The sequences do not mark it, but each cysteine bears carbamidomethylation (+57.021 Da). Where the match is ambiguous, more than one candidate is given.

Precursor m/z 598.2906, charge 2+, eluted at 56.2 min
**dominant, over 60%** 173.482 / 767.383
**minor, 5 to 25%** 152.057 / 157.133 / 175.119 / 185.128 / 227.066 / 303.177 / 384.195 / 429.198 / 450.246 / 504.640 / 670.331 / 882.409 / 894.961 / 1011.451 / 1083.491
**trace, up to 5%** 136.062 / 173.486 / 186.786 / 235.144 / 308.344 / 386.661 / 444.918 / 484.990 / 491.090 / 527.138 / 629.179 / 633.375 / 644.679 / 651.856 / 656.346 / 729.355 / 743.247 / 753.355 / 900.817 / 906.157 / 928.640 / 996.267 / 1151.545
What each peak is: a2 (157.133) | y1 (175.119) | b2 (185.128) | y2 (303.177) | y6(2+) (384.195) | b4 (429.198) | y3 (450.246) | y5 (670.331) | y6 (767.383) | y7 (882.409) | y8 (1011.451)
Peptide: LAEDPGYFQR (0.99)
Mods: none
Elemental formula: C54H78N14O17
Calculated mass: 1194.5669 Da
Error: -0.2 ppm
Cleavages seen: 7 of 9
Precursor neutral mass: 1194.567 Da
Residues the ladder does not order: L1-A2, G6-Y7

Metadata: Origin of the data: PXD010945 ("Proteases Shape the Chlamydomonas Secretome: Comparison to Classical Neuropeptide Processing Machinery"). Source species: Chlamydomonas reinhardtii. Sample details: material: soluble secretome of mating gametes; extract: SDS-PAGE gel slice, tryptic digest. Protein digestion was performed with trypsin. Instrument and fragmentation method: Orbitrap Fusion, HCD.